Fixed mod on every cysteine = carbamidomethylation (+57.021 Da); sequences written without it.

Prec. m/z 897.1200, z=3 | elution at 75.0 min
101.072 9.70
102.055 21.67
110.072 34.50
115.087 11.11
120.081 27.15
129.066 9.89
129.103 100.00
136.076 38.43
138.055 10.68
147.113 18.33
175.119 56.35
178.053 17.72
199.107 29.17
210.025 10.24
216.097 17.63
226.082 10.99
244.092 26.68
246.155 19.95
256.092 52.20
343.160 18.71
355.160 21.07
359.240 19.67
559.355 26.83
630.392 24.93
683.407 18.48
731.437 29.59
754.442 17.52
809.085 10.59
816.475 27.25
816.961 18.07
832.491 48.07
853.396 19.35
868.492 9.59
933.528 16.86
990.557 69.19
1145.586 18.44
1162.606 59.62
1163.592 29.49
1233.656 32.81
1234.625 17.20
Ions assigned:
  175.119 y1
  246.155 y2
  359.240 y3
  559.355 y5
  630.392 y6
  731.437 y7
  832.491 y8
  933.528 y9
  990.557 y10
  1162.606 y12
  1233.656 y13
  683.407 b6
  754.442 b7
  868.492 b8
  1145.586 y12-NH3
  129.066 int. AG
  216.097 int. NT
  244.092 int. QD
  343.160 int. VQD
  101.072 imm Q
  102.055 imm E
Match: KLVQDVANNTNEEAGDGTTTATVLAR picked at isotope +1 - 85%
PTMs: none
Molecular formula: C110H186N34O44
Monoisotopic mass: 2687.3362 Da
Explained intensity: 53%
Protein's organism: Homo sapiens
Neutral mass: 2688.338 Da (M+1 peak)
Order not shown by the fragments: K1-V6, N9-E13, G15-D16, T22-V23

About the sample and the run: The sample originates from Homo sapiens. Sample details: material: peripheral blood mononuclear cells; treatment: inflammatory stimulation plus dexamethasone; extract: cytoplasmic proteins. Fragmentation | HCD.